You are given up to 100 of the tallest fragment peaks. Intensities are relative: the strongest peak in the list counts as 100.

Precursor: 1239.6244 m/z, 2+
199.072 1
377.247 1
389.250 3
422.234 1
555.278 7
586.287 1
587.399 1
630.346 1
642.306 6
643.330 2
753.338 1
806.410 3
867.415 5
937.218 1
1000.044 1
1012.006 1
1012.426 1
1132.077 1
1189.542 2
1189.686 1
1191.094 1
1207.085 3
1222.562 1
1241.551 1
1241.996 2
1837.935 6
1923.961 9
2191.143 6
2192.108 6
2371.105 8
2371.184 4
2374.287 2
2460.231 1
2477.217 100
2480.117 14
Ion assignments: 389.25 = y(3) | 587.40 = y(5) | 806.41 = y(14)++ | 1923.96 = y(17) | 1012.01 = y(18)++ | 2191.14 = y(20) | 555.28 = b(6) | 642.31 = b(7) | 867.42 = b(9) | 199.07 = b(2)-H2O
Best match: DTAPAVSPQPPAQEQDC(+57.02)VVVITR
Estimated probability: 90%
Error: +4.9 ppm
Matched intensity: 20%
Bond coverage: 7 of 22
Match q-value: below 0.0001
Source protein: Inactive tyrosine-protein kinase PRAG1 (Prag1, Q571I4)
Location: 1050-1072
Species: Mus musculus
Stretches of unproven order: D1-A3, P4-A5, P8-Q9, P10-V18, I21-R23

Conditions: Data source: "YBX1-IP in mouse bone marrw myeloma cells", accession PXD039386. The sample was taken from Mus musculus. Experimental condition: material: bone marrow myeloma cells; treatment: immunoprecipitation with anti-YBX1 antibody; extract: YBX1 immunoprecipitate, in-gel trypsin digest. Protein digestion was performed with trypsin. MS instrument: Q Exactive HF | fragmentation: CID.